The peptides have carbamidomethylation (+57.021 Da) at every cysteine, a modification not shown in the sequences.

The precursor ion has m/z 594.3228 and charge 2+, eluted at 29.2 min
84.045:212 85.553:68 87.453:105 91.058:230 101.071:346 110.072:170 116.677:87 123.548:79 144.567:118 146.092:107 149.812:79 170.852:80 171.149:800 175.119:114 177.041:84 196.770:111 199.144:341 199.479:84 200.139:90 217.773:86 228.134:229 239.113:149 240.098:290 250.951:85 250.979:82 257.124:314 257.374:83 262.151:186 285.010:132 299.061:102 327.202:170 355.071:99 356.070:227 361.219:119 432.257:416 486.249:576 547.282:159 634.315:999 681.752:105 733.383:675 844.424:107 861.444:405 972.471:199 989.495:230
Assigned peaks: 175.119 -> y1 +R | 262.151 -> y2 +S | 361.219 -> y3 +V | 432.257 -> y4 +A | 547.282 -> y5 +D | 634.315 -> y6 +S | 733.383 -> y7 +V | 861.444 -> y8 +Q | 989.495 -> y9 +Q | 199.144 -> b2 +VV | 327.202 -> b3 +Q | 972.471 -> y9-NH3 | 486.249 -> y9-H2O++ | 171.149 -> a2 | 200.139 -> internal VQ-CO | 228.134 -> internal VQ | 257.124 -> internal QQ | 84.045 -> immonium Q-NH3 | 101.071 -> immonium Q
Peptide matches:
1. VVQQVSDAVSR: 99%
Mods: none
Theoretical neutral mass: 1186.6306 Da
Mass error: +0.4 ppm
Matched intensity: 69%
Bonds covered: 9 of 10
Observed mass: 1186.631 Da
Stretches of unproven order: none

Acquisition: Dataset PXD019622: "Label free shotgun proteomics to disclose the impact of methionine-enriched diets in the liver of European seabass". Species: Dicentrarchus labrax. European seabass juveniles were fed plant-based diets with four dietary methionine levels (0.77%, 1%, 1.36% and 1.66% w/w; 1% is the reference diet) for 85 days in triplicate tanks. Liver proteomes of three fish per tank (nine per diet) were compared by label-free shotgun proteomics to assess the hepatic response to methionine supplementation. Proteolysis was carried out with trypsin. The peptides were measured on Q Exactive.